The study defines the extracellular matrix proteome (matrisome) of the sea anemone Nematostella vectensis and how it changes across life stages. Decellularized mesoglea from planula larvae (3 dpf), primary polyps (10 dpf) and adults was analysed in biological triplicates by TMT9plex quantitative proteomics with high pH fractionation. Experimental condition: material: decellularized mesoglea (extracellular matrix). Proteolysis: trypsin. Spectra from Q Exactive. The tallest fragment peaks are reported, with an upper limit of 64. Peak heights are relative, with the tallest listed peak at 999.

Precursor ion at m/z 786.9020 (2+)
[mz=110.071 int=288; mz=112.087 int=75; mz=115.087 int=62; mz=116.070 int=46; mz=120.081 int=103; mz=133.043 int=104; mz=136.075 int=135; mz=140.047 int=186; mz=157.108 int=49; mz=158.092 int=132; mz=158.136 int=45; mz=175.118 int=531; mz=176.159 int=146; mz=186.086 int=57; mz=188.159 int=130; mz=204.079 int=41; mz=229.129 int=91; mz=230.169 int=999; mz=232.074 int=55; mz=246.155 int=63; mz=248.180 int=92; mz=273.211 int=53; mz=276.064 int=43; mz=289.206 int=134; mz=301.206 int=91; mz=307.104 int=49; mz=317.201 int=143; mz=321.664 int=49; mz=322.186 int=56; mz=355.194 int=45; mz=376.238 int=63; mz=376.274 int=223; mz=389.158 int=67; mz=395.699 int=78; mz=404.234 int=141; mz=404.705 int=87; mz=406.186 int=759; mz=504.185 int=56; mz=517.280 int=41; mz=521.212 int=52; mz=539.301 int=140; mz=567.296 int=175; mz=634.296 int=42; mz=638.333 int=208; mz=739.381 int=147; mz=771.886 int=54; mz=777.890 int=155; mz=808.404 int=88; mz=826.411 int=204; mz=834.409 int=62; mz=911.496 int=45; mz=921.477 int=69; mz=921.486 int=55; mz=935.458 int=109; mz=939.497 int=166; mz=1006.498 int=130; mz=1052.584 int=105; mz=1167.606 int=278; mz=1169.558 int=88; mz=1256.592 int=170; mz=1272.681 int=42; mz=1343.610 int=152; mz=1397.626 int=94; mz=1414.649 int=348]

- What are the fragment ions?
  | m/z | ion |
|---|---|
| 112.087 | immonium R-NH3 |
| 133.043 | immonium C(cam) |
| 136.075 | immonium Y |
| 157.108 | y1-H2O+ |
| 158.092 | y1-NH3+ |
| 175.118 | y1+ |
| 204.079 | internal C(+57.02)A-CO |
| 229.129 | y2-NH3+ |
| 230.169 | whole tag |
| 232.074 | internal C(+57.02)A |
| 246.155 | y2+ |
| 276.064 | internal DC(+57.02) |
| 289.206 | a1+ |
| 317.201 | b1+ |
| 376.238 | a2+ |
| 389.158 | y3-NH3+ |
| 404.234 | b2+ |
| 406.186 | y3+ |
| 504.185 | y4-NH3+ |
| 521.212 | y4+ |
| 539.301 | a3+ |
| 567.296 | b3+ |
| 634.296 | y5+ |
| 638.333 | b4+ |
| 739.381 | b5+ |
| 777.890 | parent-H2O++ |
| 808.404 | b6-H2O+ |
| 826.411 | b6+ |
| 834.409 | y7+ |
| 911.496 | a7+ |
| 921.486 | b7-H2O+ |
| 935.458 | y8+ |
| 939.497 | b7+ |
| 1006.498 | y9+ |
| 1052.584 | b8+ |
| 1167.606 | b9+ |
| 1169.558 | y10+ |
| 1256.592 | y11+ |

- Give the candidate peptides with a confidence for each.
  1. (+229.16)-SSYATSLLDC(+57.02)AR, very strong, 99%

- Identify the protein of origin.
  Ras-GAP domain-containing protein (NEMVEDRAFT_v1g97999, A7RYQ9), residues 70 to 81.

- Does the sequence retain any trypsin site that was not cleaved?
  None.